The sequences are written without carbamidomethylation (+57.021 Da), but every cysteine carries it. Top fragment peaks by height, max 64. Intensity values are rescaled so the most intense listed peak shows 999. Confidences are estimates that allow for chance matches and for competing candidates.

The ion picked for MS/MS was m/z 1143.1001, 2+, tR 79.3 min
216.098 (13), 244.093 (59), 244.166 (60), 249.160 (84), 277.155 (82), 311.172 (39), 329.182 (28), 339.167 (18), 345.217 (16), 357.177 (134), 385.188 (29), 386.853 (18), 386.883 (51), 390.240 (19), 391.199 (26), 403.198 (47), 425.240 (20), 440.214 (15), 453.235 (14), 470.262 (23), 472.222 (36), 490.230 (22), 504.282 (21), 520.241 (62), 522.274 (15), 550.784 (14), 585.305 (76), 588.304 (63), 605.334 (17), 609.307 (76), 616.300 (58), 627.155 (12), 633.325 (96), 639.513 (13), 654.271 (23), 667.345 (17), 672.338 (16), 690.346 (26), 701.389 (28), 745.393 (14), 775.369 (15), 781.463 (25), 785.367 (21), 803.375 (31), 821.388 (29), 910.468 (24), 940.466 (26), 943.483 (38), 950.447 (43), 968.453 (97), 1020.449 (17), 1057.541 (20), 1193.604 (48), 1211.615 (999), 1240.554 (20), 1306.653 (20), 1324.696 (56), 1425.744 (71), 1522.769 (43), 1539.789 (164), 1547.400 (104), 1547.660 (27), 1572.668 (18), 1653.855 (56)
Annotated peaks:
244.17 → y2 +PK
522.27 → y4 +MF
609.31 → y5 +S
910.47 → y8 +TSI
1057.54 → y9 +F
1211.62 → y11 +PG
1324.70 → y12 +I
1425.74 → y13 +T
1539.79 → y14 +N
277.16 → b2 +IY
390.24 → b3 +L
504.28 → b4 +N
633.33 → b5 +E
1193.60 → y11-18
1522.77 → y14-17
616.30 → b5-17
943.48 → b8-18
249.16 → a2
605.33 → a5
216.10 → NT internal
244.09 → NE internal
311.17 → INT-18 internal
329.18 → INT internal
339.17 → LNE-18 internal
357.18 → LNE internal
391.20 → YLN internal
403.20 → PGFT internal
470.26 → LNEI internal
490.23 → PGFTS internal
520.24 → YLNE internal
Leading candidate: IYLNEINTIPGFTSISMFPK (0.99)
PTMs: none; Molecular formula: C107H165N23O30S; Intensity explained: 70%; Cleavages seen: 13 of 19; Stretches of unproven order: I1-Y2, P10-G11, T13-I15, M17-F18, P19-K20

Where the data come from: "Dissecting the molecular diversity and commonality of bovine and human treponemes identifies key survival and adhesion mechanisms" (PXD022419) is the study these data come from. Experimental condition: organism: Treponema phagedenis; material: cell pellet. Digest: trypsin. For these measurements the instrument was Q Exactive.